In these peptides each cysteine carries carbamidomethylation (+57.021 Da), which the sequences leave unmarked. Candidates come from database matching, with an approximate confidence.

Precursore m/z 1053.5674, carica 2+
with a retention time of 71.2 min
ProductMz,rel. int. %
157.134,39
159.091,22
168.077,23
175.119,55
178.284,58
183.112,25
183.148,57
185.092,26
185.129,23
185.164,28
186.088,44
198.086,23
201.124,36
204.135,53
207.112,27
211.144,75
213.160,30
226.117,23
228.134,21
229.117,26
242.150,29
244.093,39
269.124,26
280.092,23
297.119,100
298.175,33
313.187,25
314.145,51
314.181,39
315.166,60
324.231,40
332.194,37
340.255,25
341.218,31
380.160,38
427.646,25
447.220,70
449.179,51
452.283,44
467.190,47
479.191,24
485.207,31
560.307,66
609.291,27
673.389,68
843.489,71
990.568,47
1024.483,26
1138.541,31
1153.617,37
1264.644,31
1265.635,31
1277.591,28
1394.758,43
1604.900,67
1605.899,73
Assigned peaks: b3-NH3 at 297.119, PL internal at 211.144, y14+i at 1605.899, y8 at 843.489, y4 at 447.220, y6 at 673.389, y14 at 1604.900, y5 at 560.307, y3-NH3 at 315.166, PL-CO internal at 183.148, y2 at 204.135, b3 at 314.145, y9 at 990.568, b2 at 186.088, y12 at 1394.758, PLL internal at 324.231, y3-H2O at 314.181, DQ internal at 244.093, y10 at 1153.617, y3 at 332.194, LD-CO internal at 201.124, SPL internal at 298.175, b5-NH3 at 485.207, y11-NH3 at 1264.644, LQ internal at 242.150, SP internal at 185.092, LD internal at 229.117, b2-H2O at 168.077
Top hit: QGQTSPLLQYFGILLDQGK
Est. probability: 0.99
Modifications: none
Formula: C96H152N24O29
Monoisotopic mass: 2105.1157 Da
Precursor error: +2.2 ppm
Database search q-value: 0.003
Order not fixed by the main ion series: Q1-G2, T4-S5, P6-L7, L8-Q9, G12-I13, G18-K19

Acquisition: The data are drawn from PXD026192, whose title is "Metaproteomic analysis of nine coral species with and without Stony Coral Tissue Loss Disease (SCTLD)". Coral skeleton with tissue was lysed in 5% SDS by brushing and tip sonication, then reduced (DTT), alkylated (CAA) and trypsin-digested on micro S-traps; label-free bottom-up LC-MS/MS on an Orbitrap Fusion Lumos. Conditions of this sample: organism: Meandrina meandrites; material: coral nubbin (tissue with skeleton). The proteins underwent trypsin digestion. The mass spectrometer used for acquisition was Orbitrap Fusion Lumos.